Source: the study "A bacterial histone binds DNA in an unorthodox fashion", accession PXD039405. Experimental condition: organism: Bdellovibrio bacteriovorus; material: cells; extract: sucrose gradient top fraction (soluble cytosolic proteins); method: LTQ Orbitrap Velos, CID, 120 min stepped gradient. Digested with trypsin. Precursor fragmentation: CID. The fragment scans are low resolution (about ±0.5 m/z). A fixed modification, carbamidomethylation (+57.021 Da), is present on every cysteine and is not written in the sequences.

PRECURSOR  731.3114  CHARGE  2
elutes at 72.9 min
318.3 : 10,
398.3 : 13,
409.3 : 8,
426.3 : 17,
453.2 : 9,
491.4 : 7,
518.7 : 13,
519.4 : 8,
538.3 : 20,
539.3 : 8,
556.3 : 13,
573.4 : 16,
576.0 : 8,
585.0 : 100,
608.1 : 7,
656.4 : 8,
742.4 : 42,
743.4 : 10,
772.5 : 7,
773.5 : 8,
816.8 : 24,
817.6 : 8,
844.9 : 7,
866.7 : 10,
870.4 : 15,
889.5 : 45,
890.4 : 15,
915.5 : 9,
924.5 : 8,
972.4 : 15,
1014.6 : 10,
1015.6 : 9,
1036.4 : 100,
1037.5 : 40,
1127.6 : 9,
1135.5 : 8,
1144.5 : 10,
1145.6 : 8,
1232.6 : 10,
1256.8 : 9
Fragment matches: {"318.3": "y3", "538.3": "y5", "742.4": "y7", "889.5": "y8", "1036.4": "y9", "518.7": "y9(2+)", "1135.5": "y10", "1232.6": "y11", "426.3": "b4", "573.4": "b5", "924.5": "b8", "1144.5": "b10", "409.3": "b4-NH3", "556.3": "b5-NH3", "1127.6": "b10-NH3", "398.3": "a4", "539.3": "y5 13C", "743.4": "y7 13C", "890.4": "y8 13C", "1037.5": "y9 13C", "1145.6": "b10 13C"}
Top candidate: DNPVFM(+15.99)GM(+15.99)GYGNK, near certain
Modified residues: oxidation on M6 and oxidation on M8; Mass error: +1.2 ppm; Share of listed intensity explained: 60%; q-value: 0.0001; Source protein: ATP-dependent zinc metalloprotease FtsH 1 (ftsH1, Q6MLS7); Organism: Bdellovibrio bacteriovorus; Stretches of unproven order: D1-N2, G7-M8, G9-Y10, G11-K13